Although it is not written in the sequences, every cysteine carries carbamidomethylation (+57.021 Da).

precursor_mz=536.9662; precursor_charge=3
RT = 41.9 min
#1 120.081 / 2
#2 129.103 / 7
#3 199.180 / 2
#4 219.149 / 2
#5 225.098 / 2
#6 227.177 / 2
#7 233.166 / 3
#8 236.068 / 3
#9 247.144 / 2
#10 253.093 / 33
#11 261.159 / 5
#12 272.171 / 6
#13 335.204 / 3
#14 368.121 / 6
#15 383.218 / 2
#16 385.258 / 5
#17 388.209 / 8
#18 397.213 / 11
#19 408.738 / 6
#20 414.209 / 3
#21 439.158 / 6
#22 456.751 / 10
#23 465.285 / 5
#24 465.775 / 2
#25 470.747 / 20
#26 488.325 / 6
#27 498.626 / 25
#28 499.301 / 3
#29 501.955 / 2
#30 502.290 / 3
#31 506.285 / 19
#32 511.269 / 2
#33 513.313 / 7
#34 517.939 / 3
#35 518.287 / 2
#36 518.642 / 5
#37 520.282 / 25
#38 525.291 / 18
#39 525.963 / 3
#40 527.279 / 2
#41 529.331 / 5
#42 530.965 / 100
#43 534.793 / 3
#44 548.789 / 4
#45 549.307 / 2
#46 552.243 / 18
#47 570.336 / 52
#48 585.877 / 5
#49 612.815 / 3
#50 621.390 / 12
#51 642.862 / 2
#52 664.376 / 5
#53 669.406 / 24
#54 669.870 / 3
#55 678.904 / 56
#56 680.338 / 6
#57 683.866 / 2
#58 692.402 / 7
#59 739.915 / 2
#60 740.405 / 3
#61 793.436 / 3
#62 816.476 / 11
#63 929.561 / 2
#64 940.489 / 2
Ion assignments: prec-H2O(3+) (530.97), y12(2+) (678.90), y5 (570.34), b2 (253.09), y13(3+) (498.63), b9(2+) (520.28), y6 (669.41), b8(2+) (470.75), b5 (552.24), y11(2+) (621.39), y7 (816.48), b7(2+) (397.21), b7-H2O(2+) (388.21), y4 (513.31), int(KLFV) (488.33), b3 (368.12), b4 (439.16), b6 (680.34), y2 (272.17), y7(2+) (408.74), y9(2+) (529.33), y8(2+) (465.29), int(LF) (261.16), y10(2+) (585.88), y3 (385.26), b10(2+) (548.79), y6(2+) (335.20), int(LF-CO) (233.17), b11(2+) (612.82), a2 (225.10), immonium F (120.08), y8 (929.56), b8 (940.49), int(FV-CO) (219.15), int(FV) (247.14)
Peptide call: DHDAIKLFVGQIPR 99%
Chemical formula: C73H117N21O20
Calculated monoisotopic mass: 1607.8784 Da
Precursor mass error: -1.0 ppm
Backbone bonds with an ion: 12 of 13

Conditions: Sample details: run type: standard. Fragmentation by HCD. The peptides are synthetic standards.